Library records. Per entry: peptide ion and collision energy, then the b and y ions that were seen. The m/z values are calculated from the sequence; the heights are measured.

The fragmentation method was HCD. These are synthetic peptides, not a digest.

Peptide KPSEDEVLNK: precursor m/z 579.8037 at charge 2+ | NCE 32
147.113 30 y1
226.155 24 b2
261.156 58 y2
313.187 1 b3
374.240 20 y3
442.230 2 b4
473.308 13 y4
506.751 2 b9^2
515.756 54 y9^2
557.257 10 b5
602.351 11 y5
686.299 21 b6
717.378 8 y6
785.368 54 b7
846.420 12 y7
898.452 49 b8
933.452 47 y8
1012.495 22 b9
1030.505 100 y9

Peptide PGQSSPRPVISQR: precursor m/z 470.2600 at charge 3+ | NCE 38
155.081 16 b2
175.119 20 y1
283.140 5 b3
303.178 2 y2
390.210 5 y3
476.788 8 y8^2
503.294 3 y4
520.304 7 y9^2
563.820 24 y10^2
602.362 2 y5
627.849 17 y11^2
656.360 100 y12^2
699.415 17 y6

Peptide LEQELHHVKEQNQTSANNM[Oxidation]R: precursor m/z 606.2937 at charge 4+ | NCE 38
175.119 16 y1
243.134 69 b2
275.624 3 y4^2
311.142 4 y5^2
322.154 6 y2
354.658 3 y6^2
371.193 16 b3
372.205 19 b9^3
436.197 17 y3
444.222 4 b7^2
469.211 11 y8^2
493.756 3 b8^2
500.235 15 b4
512.579 3 y13^3
550.240 51 y4
572.288 2 b14^3
603.952 3 y15^3
613.319 18 b5
621.277 62 y5
686.354 20 b11^2
701.007 4 b18^3
708.309 100 y6
718.831 8 y12^2
727.347 24 y18^3
750.378 9 b6
768.365 7 y13^2
770.361 9 y19^3
807.405 5 b13^2
809.357 57 y7
836.895 9 y14^2
887.437 12 b7
905.424 3 y15^2
937.416 9 y8
986.505 12 b8
1051.458 4 y9
1114.600 3 b9

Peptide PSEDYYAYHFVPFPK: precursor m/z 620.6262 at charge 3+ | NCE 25
147.113 14 y1
185.092 29 b2
244.166 84 y2
314.135 9 b3
429.162 13 b4
436.245 27 y7^2
488.287 31 y4
517.777 8 y8^2
553.295 9 y9^2
563.727 23 b9^2
587.355 13 y5
634.827 8 y10^2
637.262 17 b10^2
686.796 23 b11^2
716.358 28 y11^2
734.424 27 y6
773.872 25 y12^2
808.856 16 b13^2
826.325 11 b7
838.393 54 y13^2
871.482 15 y7
881.909 100 y14^2
989.389 9 b8

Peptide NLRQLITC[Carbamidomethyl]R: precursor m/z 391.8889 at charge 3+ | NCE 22
175.119 4 y1
218.602 5 y3^2
228.134 3 b2
256.651 7 b4^2
275.144 4 y4^2
313.193 10 b5^2
335.150 7 y2
369.735 1 b6^2
384.235 2 b3
420.259 1 b7^2
436.197 100 y3
473.766 33 y7^2
512.294 18 b4
530.308 17 y8^2
549.281 26 y4
625.378 37 b5
662.365 2 y5
738.462 2 b6
790.424 1 y6

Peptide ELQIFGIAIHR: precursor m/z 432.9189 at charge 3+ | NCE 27
156.593 2 y2^2
175.119 13 y1
213.135 4 y3^2
243.134 6 b2
248.653 16 y4^2
305.195 13 y5^2
312.178 27 y2
333.706 42 y6^2
371.193 6 b3
407.240 88 y7^2
425.262 36 y3
463.782 28 y8^2
484.277 2 b4
496.299 100 y4
527.811 6 y9^2
584.353 1 y10^2
609.383 14 y5
666.405 65 y6
688.366 2 b6
813.473 38 y7
926.557 2 y8

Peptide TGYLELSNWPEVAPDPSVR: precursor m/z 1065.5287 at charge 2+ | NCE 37
175.119 8 y1
274.187 1 y2
322.140 12 b3
435.224 2 b4
458.272 100 y4
564.266 3 b5
670.352 5 y6
677.350 1 b6
741.389 7 y7
840.457 4 y8
1066.553 26 y10
1252.632 3 y11
1366.675 2 y12
1453.707 4 y13

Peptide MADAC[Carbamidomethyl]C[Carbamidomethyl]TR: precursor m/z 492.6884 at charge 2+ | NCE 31
175.119 9 y1
203.085 16 b2
318.112 18 b3
436.197 5 y3
596.228 29 y4
667.265 34 y5
782.292 100 y6
853.329 62 y7